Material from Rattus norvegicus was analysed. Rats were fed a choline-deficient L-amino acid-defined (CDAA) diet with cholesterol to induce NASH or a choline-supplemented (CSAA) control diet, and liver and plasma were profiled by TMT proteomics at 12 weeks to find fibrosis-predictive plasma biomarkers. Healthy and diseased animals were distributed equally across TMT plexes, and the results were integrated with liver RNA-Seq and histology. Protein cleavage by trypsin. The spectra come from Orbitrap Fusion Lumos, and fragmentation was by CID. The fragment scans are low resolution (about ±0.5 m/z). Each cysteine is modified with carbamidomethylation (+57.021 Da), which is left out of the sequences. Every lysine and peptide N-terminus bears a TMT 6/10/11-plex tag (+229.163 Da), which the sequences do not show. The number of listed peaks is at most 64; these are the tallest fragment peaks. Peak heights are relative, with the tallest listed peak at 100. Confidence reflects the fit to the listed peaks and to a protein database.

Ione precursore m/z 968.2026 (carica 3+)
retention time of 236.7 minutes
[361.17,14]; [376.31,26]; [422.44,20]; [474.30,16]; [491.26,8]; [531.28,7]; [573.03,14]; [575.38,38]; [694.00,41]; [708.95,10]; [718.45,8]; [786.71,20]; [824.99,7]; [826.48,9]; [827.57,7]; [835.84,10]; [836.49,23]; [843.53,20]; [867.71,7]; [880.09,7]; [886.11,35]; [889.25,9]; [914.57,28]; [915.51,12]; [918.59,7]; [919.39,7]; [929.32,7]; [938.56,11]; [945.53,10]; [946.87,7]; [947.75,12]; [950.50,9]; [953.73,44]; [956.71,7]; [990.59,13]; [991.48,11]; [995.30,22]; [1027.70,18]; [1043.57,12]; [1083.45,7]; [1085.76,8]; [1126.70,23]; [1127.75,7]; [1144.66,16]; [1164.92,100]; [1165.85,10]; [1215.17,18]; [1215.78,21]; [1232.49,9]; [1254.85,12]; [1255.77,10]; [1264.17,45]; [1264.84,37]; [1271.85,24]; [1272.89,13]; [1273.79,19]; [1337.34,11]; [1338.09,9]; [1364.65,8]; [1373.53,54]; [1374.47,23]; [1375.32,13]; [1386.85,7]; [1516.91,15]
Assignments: {"361.17": "b(1)", "376.31": "y(1)", "422.44": "y(5)^2+", "474.30": "b(2)", "491.26": "y(2)", "573.03": "y(8)^2+", "575.38": "b(3)", "694.00": "y(10)^2+", "824.99": "y(12)^2+", "826.48": "y(5)-NH3", "843.53": "y(5)", "889.25": "y(13)^2+", "914.57": "b(6)", "915.51": "b(6) isotope", "938.56": "y(14)^2+", "995.30": "y(15)^2+", "1027.70": "b(7)", "1043.57": "y(7)", "1126.70": "b(8)", "1144.66": "y(8)", "1164.92": "y(18)^2+", "1215.17": "y(19)^2+", "1254.85": "b(9)", "1255.77": "b(9) isotope", "1264.17": "b(20)^2+", "1271.85": "y(20)^2+", "1273.79": "y(9)", "1386.85": "y(10)", "1516.91": "b(11)"}
Leading candidate: MLTPLELVQFDIETAEPVRDK
Reliability: 0.99
Calculated monoisotopic mass: 2901.5927 Da
Bonds covered: 14 of 20
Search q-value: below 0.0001
Source protein: Long-chain fatty acid transport protein 5 (Slc27a5, Q9ES38)
Location: 460-480
Species: Rattus norvegicus